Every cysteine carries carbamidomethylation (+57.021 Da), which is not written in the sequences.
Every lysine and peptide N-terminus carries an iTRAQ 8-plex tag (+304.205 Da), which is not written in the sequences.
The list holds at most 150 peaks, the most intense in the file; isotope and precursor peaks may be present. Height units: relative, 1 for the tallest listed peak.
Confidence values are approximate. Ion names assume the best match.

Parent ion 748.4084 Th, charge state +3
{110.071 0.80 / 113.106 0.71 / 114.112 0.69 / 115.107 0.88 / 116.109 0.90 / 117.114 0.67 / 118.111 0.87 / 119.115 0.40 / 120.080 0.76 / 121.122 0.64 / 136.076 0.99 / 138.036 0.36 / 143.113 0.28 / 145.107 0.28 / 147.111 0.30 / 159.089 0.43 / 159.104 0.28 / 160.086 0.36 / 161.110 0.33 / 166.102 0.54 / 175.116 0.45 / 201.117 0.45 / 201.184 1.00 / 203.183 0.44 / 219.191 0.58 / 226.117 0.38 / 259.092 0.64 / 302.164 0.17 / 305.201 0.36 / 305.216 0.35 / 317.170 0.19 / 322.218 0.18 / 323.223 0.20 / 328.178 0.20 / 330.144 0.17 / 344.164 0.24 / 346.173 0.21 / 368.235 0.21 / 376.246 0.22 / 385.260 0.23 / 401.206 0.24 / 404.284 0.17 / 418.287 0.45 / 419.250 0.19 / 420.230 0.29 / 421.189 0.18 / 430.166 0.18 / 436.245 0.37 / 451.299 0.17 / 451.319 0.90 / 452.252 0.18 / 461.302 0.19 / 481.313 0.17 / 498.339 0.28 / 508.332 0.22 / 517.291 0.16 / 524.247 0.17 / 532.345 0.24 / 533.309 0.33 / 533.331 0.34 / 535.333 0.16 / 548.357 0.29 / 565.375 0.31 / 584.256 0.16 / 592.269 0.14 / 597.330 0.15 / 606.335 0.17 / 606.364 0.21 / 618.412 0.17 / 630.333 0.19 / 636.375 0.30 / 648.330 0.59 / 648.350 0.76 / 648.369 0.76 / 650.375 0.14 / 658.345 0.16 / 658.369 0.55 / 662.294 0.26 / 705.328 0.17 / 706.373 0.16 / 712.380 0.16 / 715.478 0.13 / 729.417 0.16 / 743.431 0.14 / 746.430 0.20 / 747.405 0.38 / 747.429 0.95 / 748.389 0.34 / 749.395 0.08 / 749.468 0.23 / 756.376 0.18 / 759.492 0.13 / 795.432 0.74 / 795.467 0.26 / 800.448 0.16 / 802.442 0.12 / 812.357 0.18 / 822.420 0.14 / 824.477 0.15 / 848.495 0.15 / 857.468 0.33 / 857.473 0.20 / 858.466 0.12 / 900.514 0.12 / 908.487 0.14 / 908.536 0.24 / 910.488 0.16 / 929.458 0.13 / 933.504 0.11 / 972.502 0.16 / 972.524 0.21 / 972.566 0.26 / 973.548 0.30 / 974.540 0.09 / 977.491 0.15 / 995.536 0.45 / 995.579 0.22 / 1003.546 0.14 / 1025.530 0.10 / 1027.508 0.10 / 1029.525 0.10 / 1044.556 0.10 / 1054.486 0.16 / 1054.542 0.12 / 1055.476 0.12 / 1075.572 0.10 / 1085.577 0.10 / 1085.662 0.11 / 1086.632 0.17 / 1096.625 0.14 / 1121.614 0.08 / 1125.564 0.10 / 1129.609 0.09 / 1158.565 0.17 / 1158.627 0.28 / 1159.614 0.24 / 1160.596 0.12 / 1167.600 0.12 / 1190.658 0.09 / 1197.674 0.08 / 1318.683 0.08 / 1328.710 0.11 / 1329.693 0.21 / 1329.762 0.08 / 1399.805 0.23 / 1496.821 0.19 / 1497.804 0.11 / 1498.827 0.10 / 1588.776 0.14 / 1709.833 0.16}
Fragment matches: immonium H = 110.071 | reporter = 113.106 | reporter = 114.112 | reporter = 115.107 | reporter = 116.109 | reporter = 117.114 | reporter = 118.111 | reporter = 119.115 | reporter = 121.122 | immonium Y = 136.076 | y_1 = 175.116 | int. PAG = 226.117 | y_3-NH3 = 368.235 | y_3 = 385.260 | y_4-NH3 = 481.313 | y_4 = 498.339 | b_2 = 533.331 | b_3-H2O = 630.333 | b_3 = 648.350 | y_5 = 658.369 | b_4-H2O = 729.417 | y_6 = 795.432 | b_7 = 972.524 | y_8 = 995.536 | y_9 = 1158.627 | y_11 = 1328.710 | y_13 = 1496.821
Call: LDDVPAGIYSLHCLPLR 99%
PTMs: only the fixed ones
Monoisotopic mass: 2242.2087 Da
Matched intensity: 31%
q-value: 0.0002
Observed mass: 2242.203 Da
Residues whose order the peaks leave open: L1-D2, P5-A6, S10-L11, P15-L16

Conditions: The sample is from Arachis hypogaea. The enzyme used for digestion was trypsin. Instrument = TripleTOF 5600.